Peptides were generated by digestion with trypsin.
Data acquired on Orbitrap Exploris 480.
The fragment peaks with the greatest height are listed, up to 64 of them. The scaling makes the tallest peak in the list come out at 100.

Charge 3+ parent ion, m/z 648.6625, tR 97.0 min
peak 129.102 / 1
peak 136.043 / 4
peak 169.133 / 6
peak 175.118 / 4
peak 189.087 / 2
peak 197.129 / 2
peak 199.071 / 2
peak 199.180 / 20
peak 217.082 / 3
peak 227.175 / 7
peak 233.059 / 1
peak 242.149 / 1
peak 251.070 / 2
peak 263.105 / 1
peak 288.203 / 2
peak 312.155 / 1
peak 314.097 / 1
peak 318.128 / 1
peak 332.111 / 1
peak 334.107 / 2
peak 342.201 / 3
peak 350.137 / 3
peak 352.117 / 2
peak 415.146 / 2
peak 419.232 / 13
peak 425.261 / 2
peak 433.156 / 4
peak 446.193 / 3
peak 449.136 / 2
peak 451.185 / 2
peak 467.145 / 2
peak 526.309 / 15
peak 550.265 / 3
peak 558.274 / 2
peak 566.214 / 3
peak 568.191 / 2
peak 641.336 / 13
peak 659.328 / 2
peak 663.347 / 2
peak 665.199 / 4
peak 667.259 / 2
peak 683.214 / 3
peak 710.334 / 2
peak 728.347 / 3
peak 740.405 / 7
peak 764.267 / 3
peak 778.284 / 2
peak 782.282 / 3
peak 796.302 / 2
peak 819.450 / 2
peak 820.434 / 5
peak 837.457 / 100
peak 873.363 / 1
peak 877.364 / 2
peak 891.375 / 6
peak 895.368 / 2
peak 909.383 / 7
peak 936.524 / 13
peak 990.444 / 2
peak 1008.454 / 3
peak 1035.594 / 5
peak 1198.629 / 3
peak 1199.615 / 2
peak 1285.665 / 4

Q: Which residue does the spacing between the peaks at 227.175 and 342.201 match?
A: A gap of 115.026 fits aspartate (D), residue mass 115.027.

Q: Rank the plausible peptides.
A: LLDTDTSM[+31.9898]VVPVDTHIR (prob. 90%)

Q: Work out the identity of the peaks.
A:
mz,ion
169.133,VP-CO internal
175.118,y_1
189.087,TS internal
197.129,VP internal
199.071,DT-H2O internal
199.180,a_2
217.082,DT internal
227.175,b_2
233.059,SM[+31.9898]-H2O internal
251.070,SM[+31.9898] internal
263.105,M[+31.9898]V internal
288.203,y_2
312.155,PVD internal
314.097,DTD-H2O internal
318.128,TDT internal
332.111,DTD internal
334.107,TSM[+31.9898]-H2O internal
342.201,b_3
350.137,SM[+31.9898]V internal
352.117,TSM[+31.9898] internal
419.232,y_7^2
425.261,y_3
433.156,DTDT internal
451.185,TSM[+31.9898]V internal
467.145,DTSM[+31.9898] internal
526.309,y_4
550.265,PVDTH internal
558.274,b_5
641.336,y_5
659.328,b_6
663.347,PVDTHI internal
728.347,b_7-H2O
740.405,y_6
819.450,y_7-H2O
820.434,y_7-NH3
837.457,y_7
891.375,b_8-H2O
909.383,b_8
936.524,y_8
990.444,b_9-H2O
1008.454,b_9
1035.594,y_9
1198.629,y_10
1285.665,y_11

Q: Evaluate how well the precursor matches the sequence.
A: That is an error of -0.7 ppm, since the calculated m/z is 648.6629.